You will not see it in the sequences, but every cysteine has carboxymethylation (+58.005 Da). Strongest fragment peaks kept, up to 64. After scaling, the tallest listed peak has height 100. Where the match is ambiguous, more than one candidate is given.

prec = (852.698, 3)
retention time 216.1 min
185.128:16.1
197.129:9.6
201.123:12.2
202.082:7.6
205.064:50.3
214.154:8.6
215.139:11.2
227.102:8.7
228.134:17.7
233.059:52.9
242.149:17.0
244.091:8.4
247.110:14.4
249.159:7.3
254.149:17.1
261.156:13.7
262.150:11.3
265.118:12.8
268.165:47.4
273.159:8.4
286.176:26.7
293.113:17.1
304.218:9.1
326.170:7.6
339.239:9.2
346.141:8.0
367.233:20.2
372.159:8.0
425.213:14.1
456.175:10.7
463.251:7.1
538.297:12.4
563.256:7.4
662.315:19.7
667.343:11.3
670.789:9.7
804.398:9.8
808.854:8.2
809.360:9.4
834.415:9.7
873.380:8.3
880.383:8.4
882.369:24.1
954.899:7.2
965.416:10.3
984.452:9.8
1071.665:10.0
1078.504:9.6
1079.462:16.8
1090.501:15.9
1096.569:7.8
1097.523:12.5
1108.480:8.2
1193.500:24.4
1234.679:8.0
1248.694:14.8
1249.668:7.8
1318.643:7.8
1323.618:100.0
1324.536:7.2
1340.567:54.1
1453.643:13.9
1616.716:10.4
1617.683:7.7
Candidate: ACLNSTYEYIFNNCHELYSR - confident, 99%
Modifications: only the fixed ones
Molecular formula: C111H158N28O38S2
Bonds covered: 14 of 19
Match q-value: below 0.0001
Species: Callithrix jacchus
Neutral mass: 2555.072 Da
Stretches of unproven order: A1-C2, N4-Y7, S19-R20
Peaks accounted for: {"y2": 262.15, "y3": 425.21, "y4": 538.30, "y5": 667.34, "y6": 804.40, "y7": 965.42, "y8": 1079.46, "y9": 1193.50, "y10": 1340.57, "y10++": 670.79, "y11": 1453.64, "y12": 1616.72, "y12++": 808.85, "y13++": 873.38, "b2": 233.06, "b3": 346.14, "a2": 205.06, "internal YEY": 456.18, "y12++ isotope": 809.36}

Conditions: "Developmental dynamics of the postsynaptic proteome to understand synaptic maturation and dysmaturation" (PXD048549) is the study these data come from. The study's record names Callithrix jacchus and Mus musculus. Conditions of this sample: health: normal; time: adult; extract: postsynaptic density fraction. Peptides were generated by digestion with trypsin. Spectra from Q Exactive HF-X, fragmentation method HCD.